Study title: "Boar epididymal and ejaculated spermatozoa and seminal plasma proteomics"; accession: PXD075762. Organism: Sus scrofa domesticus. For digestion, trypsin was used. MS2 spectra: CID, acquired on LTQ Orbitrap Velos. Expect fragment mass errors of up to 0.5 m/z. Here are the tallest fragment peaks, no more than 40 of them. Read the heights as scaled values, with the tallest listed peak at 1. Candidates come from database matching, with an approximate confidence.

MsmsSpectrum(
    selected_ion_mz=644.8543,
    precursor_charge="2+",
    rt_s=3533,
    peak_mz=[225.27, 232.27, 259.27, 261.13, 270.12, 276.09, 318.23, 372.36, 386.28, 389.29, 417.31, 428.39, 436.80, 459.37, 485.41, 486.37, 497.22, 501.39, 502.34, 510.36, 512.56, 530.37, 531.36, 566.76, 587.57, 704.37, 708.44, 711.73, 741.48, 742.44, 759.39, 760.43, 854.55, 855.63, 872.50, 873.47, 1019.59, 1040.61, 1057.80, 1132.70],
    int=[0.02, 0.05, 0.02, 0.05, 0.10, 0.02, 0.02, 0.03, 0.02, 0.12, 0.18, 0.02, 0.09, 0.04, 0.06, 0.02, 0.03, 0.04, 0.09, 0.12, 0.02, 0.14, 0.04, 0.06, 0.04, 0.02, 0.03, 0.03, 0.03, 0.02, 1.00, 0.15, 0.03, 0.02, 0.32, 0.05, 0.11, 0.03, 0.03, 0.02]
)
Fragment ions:
y2 +GR 232.27
y4 +NL 459.37
y5 +Q 587.57
y7 +N[+0.9840]G 759.39
y8 +I 872.50
y8++ 436.80
y9 +F 1019.59
y9++ 510.36
y10 +I 1132.70
b3 +GVI 270.12
b4 +F 417.31
b5 +I 530.37
y7-H2O 741.48
y8-H2O 854.55
b10-NH3 1040.61
a4 389.29
a5 502.34
b5 isotope 531.36
y7 isotope 760.43
y8 isotope 873.47
Sequences that fit:
1) GVIFIN[+0.9840]GQNLGR	90%
Modifications: deamidation on N6 | Formula: C57H93N17O17 | Monoisotopic mass: 1287.6935 Da | Precursor error: +0.4 ppm | Matched intensity: 82% | Bonds covered: 7 of 11 | Neutral mass: 1287.694 Da